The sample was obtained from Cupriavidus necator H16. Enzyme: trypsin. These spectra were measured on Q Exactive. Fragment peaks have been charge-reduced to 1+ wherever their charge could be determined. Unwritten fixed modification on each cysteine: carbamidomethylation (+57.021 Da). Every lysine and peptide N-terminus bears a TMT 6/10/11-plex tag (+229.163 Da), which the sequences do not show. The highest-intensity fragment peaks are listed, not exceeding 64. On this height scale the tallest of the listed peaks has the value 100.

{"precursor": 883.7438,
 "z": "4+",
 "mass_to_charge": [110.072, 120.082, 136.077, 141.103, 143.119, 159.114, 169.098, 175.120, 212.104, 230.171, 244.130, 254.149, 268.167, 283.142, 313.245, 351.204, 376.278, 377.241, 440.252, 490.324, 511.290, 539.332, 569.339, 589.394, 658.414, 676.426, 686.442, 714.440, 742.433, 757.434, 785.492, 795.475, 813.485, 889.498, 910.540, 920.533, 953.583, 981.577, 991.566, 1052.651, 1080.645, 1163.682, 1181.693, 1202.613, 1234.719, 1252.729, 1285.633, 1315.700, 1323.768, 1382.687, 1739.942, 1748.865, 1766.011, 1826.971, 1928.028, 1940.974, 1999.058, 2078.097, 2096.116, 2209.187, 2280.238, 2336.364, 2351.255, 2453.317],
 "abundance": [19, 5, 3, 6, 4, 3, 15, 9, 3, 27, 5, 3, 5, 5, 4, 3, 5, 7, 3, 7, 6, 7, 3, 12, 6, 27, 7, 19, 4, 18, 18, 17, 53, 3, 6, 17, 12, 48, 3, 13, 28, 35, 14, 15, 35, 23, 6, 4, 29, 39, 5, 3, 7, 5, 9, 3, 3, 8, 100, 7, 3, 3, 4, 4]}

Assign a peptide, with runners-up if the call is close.
FIVSHPAVTAAIPATSKPPNMADNLGAGLGR
Probability correct: 99%

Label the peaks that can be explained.
H immonium (110.07) | F immonium (120.08) | internal PA-CO (141.10) | internal PA (169.10) | y1 (175.12) | internal PN (212.10) | tag ion (230.17) | internal TAA (244.13) | internal PAV (268.17) | b1 (377.24) | internal PAVTA (440.25) | b2 (490.32) | internal PAVTAA (511.29) | b3 (589.39) | b4-H2O (658.41) | b4 (676.43) | internal PATSK (714.44) | y8 (757.43) | a5 (785.49) | b5-H2O (795.48) | b5 (813.49) | b6 (910.54) | a7 (953.58) | b7 (981.58) | a8 (1052.65) | b8 (1080.65) | b9-H2O (1163.68) | b9 (1181.69) | b10-H2O (1234.72) | b10 (1252.73) | y13 (1285.63) | b11 (1323.77) | y14 (1382.69) | y15 (1739.94) | y16 (1826.97) | y17 (1928.03) | y18 (1999.06) | y19-H2O (2078.10) | y19 (2096.12) | y20 (2209.19) | y21 (2280.24)

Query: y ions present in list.
y1, y8, y13, y14, y15, y16, y17, y18, y19, y20 and y21.